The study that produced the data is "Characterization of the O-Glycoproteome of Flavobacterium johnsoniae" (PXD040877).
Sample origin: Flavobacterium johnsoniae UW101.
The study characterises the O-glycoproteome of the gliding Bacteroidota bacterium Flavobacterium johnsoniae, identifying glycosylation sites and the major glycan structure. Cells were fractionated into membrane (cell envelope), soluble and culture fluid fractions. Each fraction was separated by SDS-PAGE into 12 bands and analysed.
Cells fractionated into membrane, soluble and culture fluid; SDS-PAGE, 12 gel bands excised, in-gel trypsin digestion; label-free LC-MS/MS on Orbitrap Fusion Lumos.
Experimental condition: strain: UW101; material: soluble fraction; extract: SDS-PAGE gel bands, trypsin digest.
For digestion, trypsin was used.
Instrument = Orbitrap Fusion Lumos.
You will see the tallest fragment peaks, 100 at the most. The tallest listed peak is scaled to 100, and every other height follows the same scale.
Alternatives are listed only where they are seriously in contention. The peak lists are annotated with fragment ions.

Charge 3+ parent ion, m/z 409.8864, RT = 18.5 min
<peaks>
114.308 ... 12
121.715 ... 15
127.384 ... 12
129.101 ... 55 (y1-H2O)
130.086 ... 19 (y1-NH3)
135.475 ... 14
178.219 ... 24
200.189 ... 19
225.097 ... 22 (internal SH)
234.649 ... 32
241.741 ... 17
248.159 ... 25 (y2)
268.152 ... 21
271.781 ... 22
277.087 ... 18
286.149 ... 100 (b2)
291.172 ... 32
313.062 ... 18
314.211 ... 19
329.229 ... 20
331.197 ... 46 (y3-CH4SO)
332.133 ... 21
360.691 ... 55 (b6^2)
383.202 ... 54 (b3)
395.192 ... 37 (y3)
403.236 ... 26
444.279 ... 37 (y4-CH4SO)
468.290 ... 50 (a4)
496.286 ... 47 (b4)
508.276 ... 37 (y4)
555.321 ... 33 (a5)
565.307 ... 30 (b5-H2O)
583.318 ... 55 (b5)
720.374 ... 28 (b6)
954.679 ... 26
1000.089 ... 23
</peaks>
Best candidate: REPISHIM(ox)TK, 0.99
PTMs: oxidation on M8
Monoisotopic mass: 1226.6441 Da
Matched intensity: 65%
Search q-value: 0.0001
Protein: CBS domain containing protein (Fjoh_1068, A5FL09)
Location: 4-13
Organism: Flavobacterium johnsoniae
Precursor neutral mass: 1226.637 Da